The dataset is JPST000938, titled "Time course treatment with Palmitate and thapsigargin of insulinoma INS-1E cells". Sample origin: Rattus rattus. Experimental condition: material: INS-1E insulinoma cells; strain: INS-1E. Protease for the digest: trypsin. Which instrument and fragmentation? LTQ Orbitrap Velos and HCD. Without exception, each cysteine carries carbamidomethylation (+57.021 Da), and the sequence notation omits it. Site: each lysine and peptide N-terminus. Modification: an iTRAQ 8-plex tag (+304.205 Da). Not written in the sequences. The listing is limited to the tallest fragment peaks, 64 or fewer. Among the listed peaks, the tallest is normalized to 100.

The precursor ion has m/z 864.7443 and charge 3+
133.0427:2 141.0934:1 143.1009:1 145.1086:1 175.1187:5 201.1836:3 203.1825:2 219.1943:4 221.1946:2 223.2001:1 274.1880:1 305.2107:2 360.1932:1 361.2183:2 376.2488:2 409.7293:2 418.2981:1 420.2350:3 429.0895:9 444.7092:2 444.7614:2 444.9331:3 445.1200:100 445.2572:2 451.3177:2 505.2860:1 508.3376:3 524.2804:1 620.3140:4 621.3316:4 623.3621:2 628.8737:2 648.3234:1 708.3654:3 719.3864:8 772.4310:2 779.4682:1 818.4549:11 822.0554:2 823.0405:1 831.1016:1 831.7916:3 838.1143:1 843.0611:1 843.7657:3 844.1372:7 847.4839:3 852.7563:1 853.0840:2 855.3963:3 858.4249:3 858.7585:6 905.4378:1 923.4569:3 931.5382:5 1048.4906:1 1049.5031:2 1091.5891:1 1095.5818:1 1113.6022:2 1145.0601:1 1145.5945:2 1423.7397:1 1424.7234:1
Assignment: DAEVVLCGGTESM[Oxidation]SQSPYSVR
Match confidence: 99%
PTMs: oxidation on M13
Formula: C100[13C]7H174N29[15N]O40S2
Backbone bonds with an ion: 12 of 20
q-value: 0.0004
Source protein: 3-ketoacyl-CoA thiolase, mitochondrial (Acaa2, P13437)
Measured neutral mass: 2591.211 Da
Order not shown by the fragments: A2-E3, C7-M13, S14-Q15
Marked peaks: 818.4549: b5, 719.3864: b4, 931.5382: b6, 175.1187: y1, 620.3140: b3, 621.3316: y5, 420.2350: b1, 708.3654: y6, 923.4569: y8, 305.2107: intact tag, 361.2183: y3, 133.0427: immonium C(cam), 905.4378: y8-H2O, 524.2804: y4, 274.1880: y2